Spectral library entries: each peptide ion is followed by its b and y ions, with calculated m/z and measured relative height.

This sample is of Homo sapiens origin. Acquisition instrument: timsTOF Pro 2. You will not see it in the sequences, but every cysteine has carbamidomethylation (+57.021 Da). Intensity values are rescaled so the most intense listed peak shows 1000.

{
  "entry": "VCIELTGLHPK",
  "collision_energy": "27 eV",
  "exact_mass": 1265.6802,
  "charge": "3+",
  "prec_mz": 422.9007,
  "x": [1007.588, 894.504, 773.386, 765.462, 652.378, 615.317, 584.313, 551.330, 504.298, 502.233, 494.309, 381.224, 373.190, 260.106, 244.166],
  "y": [982, 431, 527, 659, 1000, 665, 383, 563, 736, 743, 934, 754, 970, 533, 982],
  "ion": ["y9", "y8", "b7", "y7", "y6", "b5", "y10++", "y5", "y9++", "b4", "y4", "y3", "b3", "b2", "y2"]
}

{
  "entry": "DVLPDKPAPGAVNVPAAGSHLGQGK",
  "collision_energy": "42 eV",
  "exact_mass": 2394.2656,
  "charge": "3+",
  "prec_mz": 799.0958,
  "x": [1373.742, 1274.674, 1235.649, 1160.631, 1061.563, 1034.550, 1022.538, 947.495, 925.485, 864.463, 854.448, 836.451, 783.411, 780.418, 687.375, 667.862, 580.819, 561.307, 531.285, 511.773, 502.298, 389.214, 328.187, 215.103],
  "y": [278, 149, 191, 196, 330, 335, 490, 257, 52, 304, 330, 291, 233, 510, 508, 314, 448, 550, 521, 1000, 471, 343, 419, 474],
  "ion": ["b14", "b13", "y13", "b12", "b11", "y22++", "y11", "b20++", "y10", "y19++", "y9", "b8", "y8", "y17++", "b14++", "y14++", "b12++", "y12++", "b11++", "y11++", "y5", "y4", "b3", "b2"]
}

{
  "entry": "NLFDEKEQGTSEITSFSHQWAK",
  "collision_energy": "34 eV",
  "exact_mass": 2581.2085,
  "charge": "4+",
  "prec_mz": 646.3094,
  "x": [1104.514, 1091.527, 1004.468, 990.479, 982.479, 903.447, 756.379, 710.846, 669.347, 667.330, 602.809, 546.267, 532.288, 404.229],
  "y": [484, 455, 336, 274, 379, 1000, 477, 253, 350, 285, 462, 628, 296, 206],
  "ion": ["y19++", "y9", "b8", "y8", "y17++", "y7", "y6", "y12++", "y5", "y11++", "y10++", "y9++", "y4", "y3"]
}

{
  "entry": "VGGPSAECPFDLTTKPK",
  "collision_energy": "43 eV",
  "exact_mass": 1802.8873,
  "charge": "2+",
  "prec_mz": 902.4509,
  "x": [1206.619, 1046.588, 758.314, 598.283, 473.308],
  "y": [463, 760, 901, 1000, 868],
  "ion": ["y10", "y9", "b8", "b7", "y4"]
}

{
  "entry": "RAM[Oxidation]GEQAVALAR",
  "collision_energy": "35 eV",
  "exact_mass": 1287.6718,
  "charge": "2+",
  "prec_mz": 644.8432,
  "x": [1043.530, 914.505, 859.409, 728.441, 689.304, 228.146],
  "y": [451, 538, 1000, 603, 587, 696],
  "ion": ["b10", "y9", "b8", "y7", "b6", "b2"]
}

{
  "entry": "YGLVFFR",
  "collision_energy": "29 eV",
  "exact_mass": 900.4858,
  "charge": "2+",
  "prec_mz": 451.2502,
  "x": [738.430, 681.408, 568.324, 469.256, 433.245, 334.176],
  "y": [1000, 191, 876, 811, 139, 299],
  "ion": ["y6", "y5", "y4", "y3", "b4", "b3"]
}

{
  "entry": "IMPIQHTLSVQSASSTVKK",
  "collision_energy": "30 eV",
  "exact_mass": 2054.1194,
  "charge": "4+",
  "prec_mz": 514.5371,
  "x": [935.516, 857.478, 821.434, 807.457, 736.907, 720.425, 649.388, 562.356, 511.279, 475.324, 468.261, 374.276, 360.716, 342.185, 325.198, 275.208],
  "y": [596, 404, 303, 619, 693, 610, 601, 684, 468, 661, 1000, 583, 697, 449, 807, 830],
  "ion": ["y9", "y16++", "b7", "y8", "y14++", "y7", "y6", "y5", "b9++", "y4", "y9++", "y3", "y7++", "b3", "y6++", "y2"]
}

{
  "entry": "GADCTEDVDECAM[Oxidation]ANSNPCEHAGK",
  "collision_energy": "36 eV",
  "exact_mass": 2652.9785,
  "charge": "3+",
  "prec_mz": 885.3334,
  "x": [1205.954, 1184.511, 1125.938, 1113.474, 1075.415, 1010.893, 953.380, 903.846, 848.309, 846.332, 798.356, 749.241, 666.277, 634.214, 592.759, 557.241, 505.171, 412.230, 404.123, 399.682],
  "y": [594, 274, 531, 267, 469, 521, 479, 482, 373, 528, 317, 446, 383, 158, 416, 489, 422, 419, 1000, 709],
  "ion": ["y21++", "y11", "y20++", "y10", "y19++", "y18++", "y17++", "y16++", "b8", "y15++", "y7", "b7", "y12++", "b6", "y11++", "y10++", "b5", "y4", "b4", "y7++"]
}

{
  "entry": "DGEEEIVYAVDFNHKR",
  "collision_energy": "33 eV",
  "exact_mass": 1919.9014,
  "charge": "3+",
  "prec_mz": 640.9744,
  "x": [1149.580, 915.480, 810.412, 745.891, 673.268, 493.762, 458.243, 302.098],
  "y": [758, 376, 638, 1000, 497, 785, 946, 960],
  "ion": ["y9", "y7", "y13++", "y12++", "b6", "y8++", "y7++", "b3"]
}

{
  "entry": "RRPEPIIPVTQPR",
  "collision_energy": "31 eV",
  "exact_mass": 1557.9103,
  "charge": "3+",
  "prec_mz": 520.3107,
  "x": [1020.620, 923.567, 862.526, 810.483, 749.442, 697.399, 692.907, 644.380, 636.358, 600.346, 580.351, 575.335, 539.305, 529.827, 501.278, 480.293, 462.287, 431.767, 410.262, 405.745, 375.224, 349.203, 318.682, 270.156, 251.143],
  "y": [144, 295, 309, 474, 253, 561, 451, 288, 100, 749, 530, 205, 535, 302, 284, 493, 293, 1000, 302, 528, 416, 582, 370, 658, 407],
  "ion": ["y9", "y8", "b7", "y7", "b6", "y6", "b12++", "b11++", "b5", "y5", "b10++", "y10++", "b4", "b9++", "y4", "b8++", "y8++", "b7++", "b3", "y7++", "b6++", "y6++", "b5++", "b4++", "y4++"]
}

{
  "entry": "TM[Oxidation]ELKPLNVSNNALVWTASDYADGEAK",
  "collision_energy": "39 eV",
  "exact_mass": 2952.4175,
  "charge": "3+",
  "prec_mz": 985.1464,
  "x": [1412.633, 1313.564, 1129.592, 1127.485, 1043.536, 1042.560, 1026.438, 964.501, 956.440, 955.400, 943.492, 913.977, 912.924, 868.368, 829.449, 820.937, 771.403, 753.341, 716.365, 714.861, 706.820, 679.343, 657.286, 619.312, 590.278, 519.241, 491.217, 404.214],
  "y": [363, 275, 550, 725, 442, 378, 410, 398, 151, 494, 299, 605, 562, 666, 502, 737, 1000, 434, 518, 713, 629, 637, 709, 327, 717, 666, 386, 120],
  "ion": ["y13", "y12", "b10", "y11", "b19++", "b9", "y10", "b17++", "y18++", "y9", "b8", "b16++", "y17++", "y8", "b7", "b15++", "b14++", "y7", "b6", "b13++", "y13++", "b12++", "y12++", "b5", "y6", "y5", "b4", "y4"]
}

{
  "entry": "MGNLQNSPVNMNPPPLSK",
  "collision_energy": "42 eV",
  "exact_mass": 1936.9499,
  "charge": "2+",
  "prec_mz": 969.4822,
  "x": [1397.630, 1300.577, 1193.635, 997.514, 745.330, 638.387, 544.255, 541.334, 444.282, 303.112],
  "y": [616, 884, 210, 152, 1000, 768, 920, 500, 761, 985],
  "ion": ["b13", "b12", "y11", "y9", "b7", "y6", "b5", "y5", "y4", "b3"]
}

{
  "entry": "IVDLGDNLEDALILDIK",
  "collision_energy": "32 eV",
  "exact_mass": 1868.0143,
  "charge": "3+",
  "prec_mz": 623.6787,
  "x": [1155.553, 1029.583, 900.540, 840.446, 828.938, 785.513, 727.362, 714.476, 613.319, 601.392, 488.308, 375.224, 328.187],
  "y": [553, 565, 682, 988, 712, 818, 629, 847, 588, 471, 1000, 935, 747],
  "ion": ["b11", "y9", "y8", "b8", "y15++", "y7", "b7", "y6", "b6", "y5", "y4", "y3", "b3"]
}

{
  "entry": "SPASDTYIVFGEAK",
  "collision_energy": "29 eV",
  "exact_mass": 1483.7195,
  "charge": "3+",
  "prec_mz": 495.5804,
  "x": [934.452, 835.383, 763.435, 722.299, 699.351, 650.351, 559.236, 551.282, 458.188, 404.214, 256.129, 218.150],
  "y": [234, 119, 289, 182, 216, 341, 257, 1000, 45, 146, 250, 392],
  "ion": ["b9", "b8", "y7", "b7", "y13++", "y6", "b6", "y5", "b5", "y4", "b3", "y2"]
}